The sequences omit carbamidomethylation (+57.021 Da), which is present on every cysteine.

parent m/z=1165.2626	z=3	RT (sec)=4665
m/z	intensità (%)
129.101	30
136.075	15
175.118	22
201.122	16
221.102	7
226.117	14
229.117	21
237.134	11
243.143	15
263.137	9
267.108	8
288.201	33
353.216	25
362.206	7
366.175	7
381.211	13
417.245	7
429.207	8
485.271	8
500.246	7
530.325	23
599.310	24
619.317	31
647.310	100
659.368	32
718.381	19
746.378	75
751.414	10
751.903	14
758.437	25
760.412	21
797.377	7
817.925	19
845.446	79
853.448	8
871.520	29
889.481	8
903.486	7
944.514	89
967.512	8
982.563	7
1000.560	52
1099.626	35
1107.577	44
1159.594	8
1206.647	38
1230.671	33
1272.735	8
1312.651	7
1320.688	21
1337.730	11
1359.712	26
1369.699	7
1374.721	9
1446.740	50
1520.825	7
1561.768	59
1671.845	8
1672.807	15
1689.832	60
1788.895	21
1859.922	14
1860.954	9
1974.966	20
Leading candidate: [Gln->pyro-Glu]-QIGVEHVVVYVNKADAVQDSEMVELVELEIR [90%]
Theoretical neutral mass: 3492.7810 Da; Mass error: -4.3 ppm; Cleavages seen: 25 of 30; Protein: Elongation factor Tu, mitochondrial (TUFM, P49411); Species: Homo sapiens
Interpreted peaks:
136.08 → imm. Y
175.12 → y1
201.12 → int VE-CO
229.12 → int VE
237.13 → int HV
243.14 → int NK
263.14 → int VY
267.11 → int EH
288.20 → y2
353.22 → a4
362.21 → int VVY
366.18 → int VEH
381.21 → b4
417.25 → y3
429.21 → int NKAD
530.33 → y4
619.32 → a6
647.31 → b6
659.37 → y5
718.38 → a7
746.38 → b7
751.41 → b14-H2O++
751.90 → b14-NH3++
758.44 → y6
760.41 → b14++
817.93 → b15++
845.45 → b8
853.45 → b16++
871.52 → y7
944.51 → b9
1000.56 → y8
1099.63 → y9
1107.58 → b10
1159.59 → precursor-NH3+++
1206.65 → b11
1230.67 → y10
1320.69 → b12
1359.71 → y11
1446.74 → y12
1561.77 → y13
1672.81 → y14-NH3
1689.83 → y14
1788.90 → y15
1859.92 → y16
1974.97 → y17

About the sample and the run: Taxon: Homo sapiens. The sample: clinical group: histologically normal; time: fetal; material: heart; extract: basic reversed-phase peptide fractionation; method: basic reversed-phase fractionation, LTQ Orbitrap Elite; fraction: 06. enzyme=trypsin. MS/MS fragmentation: HCD.